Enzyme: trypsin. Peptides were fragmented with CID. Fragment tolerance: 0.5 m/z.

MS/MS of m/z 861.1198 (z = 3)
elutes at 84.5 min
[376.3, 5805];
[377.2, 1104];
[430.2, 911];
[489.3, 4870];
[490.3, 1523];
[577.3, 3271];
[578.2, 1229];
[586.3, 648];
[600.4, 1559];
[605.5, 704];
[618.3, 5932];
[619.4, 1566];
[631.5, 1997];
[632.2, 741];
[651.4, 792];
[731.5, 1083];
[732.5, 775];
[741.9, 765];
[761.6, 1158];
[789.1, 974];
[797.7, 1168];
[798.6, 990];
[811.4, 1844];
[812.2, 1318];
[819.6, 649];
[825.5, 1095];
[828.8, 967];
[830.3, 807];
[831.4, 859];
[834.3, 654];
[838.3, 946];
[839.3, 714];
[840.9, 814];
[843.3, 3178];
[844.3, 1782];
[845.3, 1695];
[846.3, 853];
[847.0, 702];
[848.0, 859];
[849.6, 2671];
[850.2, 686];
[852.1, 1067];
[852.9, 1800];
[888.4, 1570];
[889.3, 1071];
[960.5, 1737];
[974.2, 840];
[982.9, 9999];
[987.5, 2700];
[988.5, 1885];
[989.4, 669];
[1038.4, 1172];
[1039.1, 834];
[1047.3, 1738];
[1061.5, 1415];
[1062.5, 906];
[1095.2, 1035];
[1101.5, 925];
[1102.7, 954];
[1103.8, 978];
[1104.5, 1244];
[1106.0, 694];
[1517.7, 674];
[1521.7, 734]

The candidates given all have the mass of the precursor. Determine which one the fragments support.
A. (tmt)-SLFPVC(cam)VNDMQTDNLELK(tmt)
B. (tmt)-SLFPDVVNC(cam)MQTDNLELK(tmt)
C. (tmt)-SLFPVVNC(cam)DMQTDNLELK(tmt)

B
Matched b and y ion counts: 9 for A, 15 for B and 10 for C.

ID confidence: near certain, 99%
Peaks accounted for:
b15++: 982.9
y3+: 618.3
y1+: 376.3
y2+: 489.3
b3+: 577.3
b7+: 987.5
b9++: 631.5
b7+ 13C: 988.5
b12++: 811.4
y6+: 960.5
b6+: 888.4
y3+ 13C: 619.4
y2+ 13C: 490.3
y7+: 1061.5
b3+ 13C: 578.2
y11++: 797.7
y1+ 13C: 377.2
y4+: 731.5
b6+ 13C: 889.3
b17++: 1103.8
y12-H2O++: 838.3
b8+: 1101.5
b2+: 430.2
y7+ 13C: 1062.5